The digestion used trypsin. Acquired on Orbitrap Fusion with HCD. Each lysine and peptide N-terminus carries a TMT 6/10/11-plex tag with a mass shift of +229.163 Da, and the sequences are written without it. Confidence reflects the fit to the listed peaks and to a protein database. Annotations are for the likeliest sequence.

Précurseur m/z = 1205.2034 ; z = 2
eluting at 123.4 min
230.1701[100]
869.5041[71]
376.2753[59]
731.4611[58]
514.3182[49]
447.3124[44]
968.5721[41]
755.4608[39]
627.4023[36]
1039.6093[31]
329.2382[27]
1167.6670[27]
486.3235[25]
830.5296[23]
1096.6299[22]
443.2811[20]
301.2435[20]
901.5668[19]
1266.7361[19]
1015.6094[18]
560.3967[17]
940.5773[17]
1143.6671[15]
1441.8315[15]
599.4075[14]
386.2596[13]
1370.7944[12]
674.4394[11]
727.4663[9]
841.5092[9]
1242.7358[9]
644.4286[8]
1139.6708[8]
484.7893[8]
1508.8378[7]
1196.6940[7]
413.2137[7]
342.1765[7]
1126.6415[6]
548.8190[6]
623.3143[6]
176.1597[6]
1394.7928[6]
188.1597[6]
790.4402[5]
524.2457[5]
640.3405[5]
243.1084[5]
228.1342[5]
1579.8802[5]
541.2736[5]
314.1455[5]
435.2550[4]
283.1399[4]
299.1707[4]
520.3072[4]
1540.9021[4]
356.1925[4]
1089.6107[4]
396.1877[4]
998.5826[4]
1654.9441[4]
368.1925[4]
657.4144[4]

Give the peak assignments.
internal-VQ (228.1342) | cleaved tag (230.1701) | internal-QN (243.1084) | internal-AVQ (299.1707) | a1 (301.2435) | internal-QNA (314.1455) | b1 (329.2382) | internal-QNV (342.1765) | internal-LQN (356.1925) | y1 (376.2753) | b2 (386.2596) | internal-QNVA (413.2137) | b3 (443.2811) | y2 (447.3124) | a4 (486.3235) | b4 (514.3182) | y3 (560.3967) | a5 (599.4075) | b5 (627.4023) | y4-NH3 (657.4144) | y4 (674.4394) | a6 (727.4663) | y5 (731.4611) | b6 (755.4608) | y6 (830.5296) | a7 (841.5092) | b7 (869.5041) | y7 (901.5668) | a8 (940.5773) | b8 (968.5721) | y8-NH3 (998.5826) | y8 (1015.6094) | b9 (1039.6093) | b10 (1096.6299) | y9-NH3 (1126.6415) | a11 (1139.6708) | y9 (1143.6671) | b11 (1167.6670) | p-NH3++ (1196.6940) | y10 (1242.7358) | b12 (1266.7361) | y12 (1370.7944) | b13 (1394.7928) | y13 (1441.8315) | b14 (1508.8378) | y14 (1540.9021) | b15 (1579.8802) | y15 (1654.9441)

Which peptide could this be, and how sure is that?
VGGALQNVAGAVQNAVGNIAK, very strong

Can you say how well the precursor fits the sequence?
Expected m/z 1205.2025; deviation +0.7 ppm.